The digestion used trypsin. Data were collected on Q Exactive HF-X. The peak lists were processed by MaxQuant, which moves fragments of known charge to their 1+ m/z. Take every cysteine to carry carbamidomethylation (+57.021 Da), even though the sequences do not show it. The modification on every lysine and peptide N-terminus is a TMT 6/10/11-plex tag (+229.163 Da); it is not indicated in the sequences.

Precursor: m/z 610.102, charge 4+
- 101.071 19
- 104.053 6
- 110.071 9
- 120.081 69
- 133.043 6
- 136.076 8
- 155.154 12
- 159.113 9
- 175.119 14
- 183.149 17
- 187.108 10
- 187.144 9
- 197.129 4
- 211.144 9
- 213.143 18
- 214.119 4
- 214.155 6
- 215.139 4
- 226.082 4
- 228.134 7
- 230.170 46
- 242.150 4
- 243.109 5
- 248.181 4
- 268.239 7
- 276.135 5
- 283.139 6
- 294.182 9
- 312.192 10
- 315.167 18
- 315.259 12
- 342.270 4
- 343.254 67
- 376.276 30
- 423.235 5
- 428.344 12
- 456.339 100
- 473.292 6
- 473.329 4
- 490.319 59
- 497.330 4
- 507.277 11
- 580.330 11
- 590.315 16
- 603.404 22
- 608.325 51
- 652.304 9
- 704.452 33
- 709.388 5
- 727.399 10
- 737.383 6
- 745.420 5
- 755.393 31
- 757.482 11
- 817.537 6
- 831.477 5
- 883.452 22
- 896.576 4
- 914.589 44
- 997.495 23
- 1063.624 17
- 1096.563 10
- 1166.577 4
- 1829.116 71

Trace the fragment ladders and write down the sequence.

Neutral mass 2436.379 Da (precursor m/z 610.102, 4+).

We read the y series from the C-terminus, starting from water plus a proton (19.018):
y1 376.276: +357.258 = K(+229.16)
y2 490.319: +114.043 = N
y3 603.404: +113.085 = L/I
y4 704.452: +101.048 = T
y5 817.537: +113.085 = L/I
y6 914.589: +97.052 = P
From the final y ion to the whole peptide (MH+): 1522.80 = an open gap

b series, N-terminal end first, starting from the mass of a proton (1.007):
b 507.277: +506.270 = a gap (could be N + Y, after taking off the terminal +229.16, in either order)
b 608.325: +101.048 = T
b 755.393: +147.068 = F
b 883.452: +128.059 = Q
b 997.495: +114.043 = N
b 1096.563: +99.068 = V

The complement of y 914.589 lies 427.24 from b 1096.563: an open gap

What the steps support is [gap 506.270]TFQNV[gap 427.24]PLTLNK; they leave the rest open. Any L could be I.

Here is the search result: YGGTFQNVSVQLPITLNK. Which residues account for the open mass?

Gap 506.270 -> [TMT6plex]-YGG (506.269)
Gap 427.24 -> SVQL (427.243)
Whole peptide: calculated 2436.378 Da, measured 2436.379.

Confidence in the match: 99%
Ions assigned: 120.081 imm. F; 490.319 y2+; 608.325 b4+; 230.170 tag ion; 914.589 y6+; 704.452 y4+; 755.393 b5+; 376.276 y1+; 997.495 b7+; 603.404 y3+; 883.452 b6+; 101.071 imm. Q; 315.167 internal-SVQ; 183.149 internal-LP-CO; 590.315 b4-H2O+; 507.277 b3+; 580.330 a4+; 1096.563 b8+; 187.108 internal-VS; 727.399 a5+; 312.192 internal-PIT; 159.113 internal-VS-CO; 187.144 internal-IT-CO; 211.144 internal-LP; 294.182 internal-PIT-H2O; 136.076 imm. Y; 228.134 internal-VQ; 473.292 y2-NH3+; 817.537 y5+; 737.383 b5-H2O+; 214.155 internal-QL-CO; 276.135 internal-FQ; 243.109 internal-QN; 215.139 internal-IT; 242.150 internal-QL; 896.576 y6-H2O+; 197.129 internal-IT-H2O; 1166.577 b9-NH3+; 214.119 internal-NV